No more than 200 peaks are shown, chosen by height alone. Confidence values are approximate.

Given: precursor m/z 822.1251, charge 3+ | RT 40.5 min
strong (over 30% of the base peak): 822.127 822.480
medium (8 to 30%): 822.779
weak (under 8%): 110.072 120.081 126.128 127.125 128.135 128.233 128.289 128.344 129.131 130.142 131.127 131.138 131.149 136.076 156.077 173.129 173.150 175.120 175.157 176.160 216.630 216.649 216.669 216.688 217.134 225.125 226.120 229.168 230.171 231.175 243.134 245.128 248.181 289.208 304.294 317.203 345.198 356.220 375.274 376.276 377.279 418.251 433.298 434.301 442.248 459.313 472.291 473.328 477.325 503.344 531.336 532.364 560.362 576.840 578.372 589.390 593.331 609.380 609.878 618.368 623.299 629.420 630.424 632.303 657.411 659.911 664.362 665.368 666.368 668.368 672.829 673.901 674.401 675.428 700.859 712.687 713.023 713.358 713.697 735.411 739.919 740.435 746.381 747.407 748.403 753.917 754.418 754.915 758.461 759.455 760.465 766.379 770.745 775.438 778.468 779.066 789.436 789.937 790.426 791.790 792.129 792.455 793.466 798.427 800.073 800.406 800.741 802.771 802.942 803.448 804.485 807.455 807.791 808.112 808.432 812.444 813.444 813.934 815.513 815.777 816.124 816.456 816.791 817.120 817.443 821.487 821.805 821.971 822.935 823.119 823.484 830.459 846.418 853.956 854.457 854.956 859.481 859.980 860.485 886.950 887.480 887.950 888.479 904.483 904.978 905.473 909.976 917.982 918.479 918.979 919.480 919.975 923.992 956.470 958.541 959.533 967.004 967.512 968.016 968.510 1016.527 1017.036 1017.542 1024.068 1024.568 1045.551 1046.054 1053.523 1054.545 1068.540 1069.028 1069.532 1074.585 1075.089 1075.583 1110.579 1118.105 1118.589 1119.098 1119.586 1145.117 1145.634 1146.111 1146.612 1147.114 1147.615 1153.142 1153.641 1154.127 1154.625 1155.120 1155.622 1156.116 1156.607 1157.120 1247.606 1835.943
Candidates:
1. (+229.16)-STISEIK(+229.16)EC(+57.02)AEEPVGK(+229.16) (0.99)
PTMs: a TMT 6/10/11-plex tag on the N-terminus, a TMT 6/10/11-plex tag on K7, carbamidomethylation on C9 and a TMT 6/10/11-plex tag on K16; Formula: C98[13C]12H185N22[15N]3O35S; Theoretical neutral mass: 2463.3499 Da; Matched intensity: 33%; Bond coverage: 15 of 15; Protein: Golgi apparatus protein 1 (Glg1, Q62638); Species: Rattus norvegicus; Neutral mass: 2463.353 Da
Identified fragments: 376.276 [y1]; 433.298 [y2]; 532.364 [y3]; 629.420 [y4]; 758.461 [y5]; 958.541 [y7]; 1247.606 [y9]; 802.942 [y10(2+)]; 859.481 [y11(2+)]; 967.512 [y13(2+)]; 1024.068 [y14(2+)]; 1074.585 [y15(2+)]; 317.203 [b1]; 418.251 [b2]; 531.336 [b3]; 618.368 [b4]; 747.407 [b5]; 609.380 [b7(2+)]; 673.901 [b8(2+)]; 753.917 [b9(2+)]; 789.436 [b10(2+)]; 853.956 [b11(2+)]; 1835.943 [b12]; 918.479 [b12(2+)]; 967.004 [b13(2+)]; 1016.527 [b14(2+)]; 909.976 [b12-17(2+)]; 289.208 [a1]; 503.344 [a3]; 816.124 [prec-18(3+)]; 822.127 [prec(3+)]; 225.125 [EI-18 internal]; 243.134 [EI internal]; 230.171 [intact tag]; 126.128 [reporter ion]; 127.125 [reporter ion]; 128.135 [reporter ion]; 129.131 [reporter ion]; 130.142 [reporter ion]; 131.138 [reporter ion]; 131.149 [reporter ion]; 231.175 [intact tag iso1]; 377.279 [y1 iso1]; 434.301 [y2 iso1]; 609.878 [b7(2+) iso1]; 630.424 [y4 iso1]; 674.401 [b8(2+) iso1]; 754.418 [b9(2+) iso1]; 754.915 [b9(2+) iso2]; 789.937 [b10(2+) iso1]; 803.448 [y10(2+) iso1]; 816.456 [prec-18(3+) iso1]; 816.791 [prec-18(3+) iso2]; 817.120 [prec-18(3+) iso3]; 854.457 [b11(2+) iso1]; 854.956 [b11(2+) iso2]; 859.980 [y11(2+) iso1]; 860.485 [y11(2+) iso2]; 918.979 [b12(2+) iso1]; 919.480 [b12(2+) iso2]; 919.975 [b12(2+) iso3]; 968.016 [y13(2+) iso1]; 968.510 [y13(2+) iso2]; 1017.036 [b14(2+) iso1]; 1017.542 [b14(2+) iso2]; 1024.568 [y14(2+) iso1]; 1075.089 [y15(2+) iso1]; 1075.583 [y15(2+) iso2]

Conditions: The material is from Rattus norvegicus. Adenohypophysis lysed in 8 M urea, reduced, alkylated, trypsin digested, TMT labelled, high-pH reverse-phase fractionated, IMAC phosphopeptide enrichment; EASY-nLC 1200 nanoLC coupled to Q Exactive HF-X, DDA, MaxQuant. Sample details: material: adenohypophysis; multiplexed conditions: negative control and GnRH (gonadorelin) treated. The peptides result from digestion with trypsin. MS/MS fragmentation: HCD.